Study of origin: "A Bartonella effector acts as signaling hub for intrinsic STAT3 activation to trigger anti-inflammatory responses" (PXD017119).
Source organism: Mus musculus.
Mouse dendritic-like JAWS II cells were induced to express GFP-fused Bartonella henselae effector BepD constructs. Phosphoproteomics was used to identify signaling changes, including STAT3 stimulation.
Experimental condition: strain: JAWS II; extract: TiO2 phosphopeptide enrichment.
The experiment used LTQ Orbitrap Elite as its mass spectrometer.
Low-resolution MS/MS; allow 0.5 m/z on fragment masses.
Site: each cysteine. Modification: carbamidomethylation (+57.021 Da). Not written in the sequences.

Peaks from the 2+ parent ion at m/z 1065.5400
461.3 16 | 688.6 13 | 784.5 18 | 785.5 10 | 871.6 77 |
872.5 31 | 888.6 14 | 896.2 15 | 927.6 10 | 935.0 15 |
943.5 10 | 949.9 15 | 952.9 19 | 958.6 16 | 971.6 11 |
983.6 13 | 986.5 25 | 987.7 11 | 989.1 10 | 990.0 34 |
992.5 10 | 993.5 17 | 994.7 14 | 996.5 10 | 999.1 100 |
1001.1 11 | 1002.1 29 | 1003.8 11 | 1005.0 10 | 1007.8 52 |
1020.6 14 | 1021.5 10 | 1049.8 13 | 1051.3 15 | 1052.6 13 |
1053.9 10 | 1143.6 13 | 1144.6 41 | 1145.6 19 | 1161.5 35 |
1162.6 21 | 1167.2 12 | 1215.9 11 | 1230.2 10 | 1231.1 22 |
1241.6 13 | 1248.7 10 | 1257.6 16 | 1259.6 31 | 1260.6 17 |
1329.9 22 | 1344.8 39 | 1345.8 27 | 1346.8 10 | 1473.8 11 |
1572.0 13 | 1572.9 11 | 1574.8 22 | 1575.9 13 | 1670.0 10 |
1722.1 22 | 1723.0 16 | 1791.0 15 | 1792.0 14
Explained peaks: 461.3 [y4], 784.5 [y7], 785.5 [y7 13C], 871.6 [y8], 872.5 [y8 13C], 888.6 [b8-98], 896.2 [y17-98^2], 986.5 [b8 or y9], 992.5 [b18^2 or y18-18^2], 1144.6 [y11], 1145.6 [y11 13C], 1161.5 [b11-98], 1162.6 [b11-98 13C], 1241.6 [b11-18], 1248.7 [b12-98], 1257.6 [y12], 1259.6 [b11], 1260.6 [b11 13C], 1344.8 [y13], 1473.8 [y14], 1574.8 [y15], 1575.9 [y15 13C], 1670.0 [b15], 1791.0 [y17-98], 1792.0 [y17-98 13C]
Peptide matches: {"KLS[Phospho]FTESLTGDSPLLSLNK": "90%", "KLSFT[Phospho]ESLTGDSPLLSLNK": "5%"}
Mods: phosphorylation on S3 | Elemental formula: C91H153N22O34P | Organism: Mus musculus | Residues whose order the peaks leave open: K1-F4, T9-D11, P13-L15, S16-K19